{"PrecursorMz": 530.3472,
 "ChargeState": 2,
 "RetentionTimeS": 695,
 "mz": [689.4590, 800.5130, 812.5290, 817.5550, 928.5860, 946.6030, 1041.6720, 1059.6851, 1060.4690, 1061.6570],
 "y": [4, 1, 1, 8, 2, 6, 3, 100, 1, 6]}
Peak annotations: [(689.46, "y6"), (817.56, "y7 +K"), (946.60, "y8 +E"), (812.53, "b7"), (800.51, "y7-NH3"), (928.59, "y8-H2O"), (1059.69, "prec")]
Best match: IEKSKLITK
How sure: 99%
Modifications: none; Calculated mass: 1058.6699 Da; Measured neutral mass: 1058.680 Da

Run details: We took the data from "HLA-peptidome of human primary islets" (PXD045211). Organism: Homo sapiens. Islets lysed by bead beating in IGEPAL buffer; HLA-I complexes immunoprecipitated with W6/32 beads, peptides acid-eluted, 5 kDa filtered, C18 cleaned; nanoElute Aurora C18 60 min gradient on timsTOF SCP, DDA-PASEF. Experimental condition: material: pancreatic islets; clinical group: non-diabetic donor; treatment: none (untreated); extract: HLA class I-bound peptides (W6/32 immunoprecipitation). Enzyme field: none; sample not digested. Acquisition instrument: timsTOF SCP.